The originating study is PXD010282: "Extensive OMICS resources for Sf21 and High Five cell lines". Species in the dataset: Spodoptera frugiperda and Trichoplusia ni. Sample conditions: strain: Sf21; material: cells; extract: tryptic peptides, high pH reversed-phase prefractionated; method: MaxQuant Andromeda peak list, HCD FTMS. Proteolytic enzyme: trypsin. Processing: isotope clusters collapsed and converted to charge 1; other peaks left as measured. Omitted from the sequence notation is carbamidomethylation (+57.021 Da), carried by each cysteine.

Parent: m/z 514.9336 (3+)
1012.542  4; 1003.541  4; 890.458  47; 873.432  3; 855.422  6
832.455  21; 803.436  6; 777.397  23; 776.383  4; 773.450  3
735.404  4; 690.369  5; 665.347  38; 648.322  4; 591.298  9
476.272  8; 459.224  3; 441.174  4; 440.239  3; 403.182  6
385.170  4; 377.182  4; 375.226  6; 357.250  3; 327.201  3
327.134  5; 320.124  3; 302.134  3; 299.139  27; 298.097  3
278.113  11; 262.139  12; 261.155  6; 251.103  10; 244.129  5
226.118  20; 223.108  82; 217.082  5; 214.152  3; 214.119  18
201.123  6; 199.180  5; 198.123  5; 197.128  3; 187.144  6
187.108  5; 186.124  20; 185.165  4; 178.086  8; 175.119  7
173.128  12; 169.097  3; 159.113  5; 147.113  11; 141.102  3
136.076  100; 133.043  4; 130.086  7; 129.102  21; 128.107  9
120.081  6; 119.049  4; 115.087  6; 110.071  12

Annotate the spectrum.
110.07 is imm(H); 136.08 is imm(Y); 175.12 is y1; 299.14 is a2; 327.13 is b2; 327.20 is NVI internal; 377.18 is YNV internal; 440.24 is y3; 441.17 is b3; 648.32 is y5-NH3; 665.35 is y5; 690.37 is y11++; 776.38 is y6-NH3; 873.43 is y7-NH3; 890.46 is y7; 1003.54 is y8

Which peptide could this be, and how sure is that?
  YYNVIPQPQHQR (firm, 99%)

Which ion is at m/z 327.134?
The ion at m/z 327.134 is b2, corresponding to the first 2 residues (YY), charge 1+.